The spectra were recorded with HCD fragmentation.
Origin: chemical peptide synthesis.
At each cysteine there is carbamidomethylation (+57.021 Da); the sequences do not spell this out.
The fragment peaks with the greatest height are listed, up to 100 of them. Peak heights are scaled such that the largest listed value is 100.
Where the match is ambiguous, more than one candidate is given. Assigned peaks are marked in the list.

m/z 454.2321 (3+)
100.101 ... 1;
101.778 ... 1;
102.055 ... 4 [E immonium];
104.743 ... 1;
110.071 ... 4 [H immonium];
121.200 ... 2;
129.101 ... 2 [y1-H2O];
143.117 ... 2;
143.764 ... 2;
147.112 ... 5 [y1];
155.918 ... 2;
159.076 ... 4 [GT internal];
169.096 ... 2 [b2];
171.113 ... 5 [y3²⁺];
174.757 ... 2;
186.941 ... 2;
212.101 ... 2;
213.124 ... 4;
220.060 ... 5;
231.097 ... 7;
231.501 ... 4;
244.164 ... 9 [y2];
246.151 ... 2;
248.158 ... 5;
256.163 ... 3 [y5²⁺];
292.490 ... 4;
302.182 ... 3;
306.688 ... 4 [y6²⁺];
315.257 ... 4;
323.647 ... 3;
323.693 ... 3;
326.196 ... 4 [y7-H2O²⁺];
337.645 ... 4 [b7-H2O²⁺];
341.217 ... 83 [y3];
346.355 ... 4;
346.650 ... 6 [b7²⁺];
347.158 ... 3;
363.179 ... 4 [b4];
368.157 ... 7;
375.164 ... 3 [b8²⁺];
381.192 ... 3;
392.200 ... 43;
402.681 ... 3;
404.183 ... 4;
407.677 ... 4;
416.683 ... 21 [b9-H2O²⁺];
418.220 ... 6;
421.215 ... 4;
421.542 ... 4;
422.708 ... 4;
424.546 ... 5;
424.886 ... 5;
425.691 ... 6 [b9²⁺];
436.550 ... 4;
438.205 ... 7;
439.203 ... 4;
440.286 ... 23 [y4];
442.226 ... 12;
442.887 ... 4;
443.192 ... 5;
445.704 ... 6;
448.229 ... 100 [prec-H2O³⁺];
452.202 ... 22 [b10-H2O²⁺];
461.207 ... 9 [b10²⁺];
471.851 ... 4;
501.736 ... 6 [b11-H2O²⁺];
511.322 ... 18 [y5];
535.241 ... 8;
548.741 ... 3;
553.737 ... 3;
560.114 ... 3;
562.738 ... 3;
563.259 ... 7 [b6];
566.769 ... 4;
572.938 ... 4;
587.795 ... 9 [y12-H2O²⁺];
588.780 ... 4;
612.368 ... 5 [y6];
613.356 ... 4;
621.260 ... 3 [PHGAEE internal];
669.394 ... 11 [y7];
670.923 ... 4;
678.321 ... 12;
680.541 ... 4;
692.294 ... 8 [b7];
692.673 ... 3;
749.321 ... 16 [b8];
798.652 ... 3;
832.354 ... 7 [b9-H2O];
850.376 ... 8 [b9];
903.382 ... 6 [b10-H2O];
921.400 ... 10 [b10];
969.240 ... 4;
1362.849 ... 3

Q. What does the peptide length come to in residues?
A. 14 residues.

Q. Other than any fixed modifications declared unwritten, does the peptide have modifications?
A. Negative.

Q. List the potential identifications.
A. APHGAEEGTAVPPK
Posterior probability: 99%

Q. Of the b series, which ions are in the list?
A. b2, b4, b6, b7, b8, b9 and b10.

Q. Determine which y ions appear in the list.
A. y1, y2, y3, y4, y5, y6 and y7.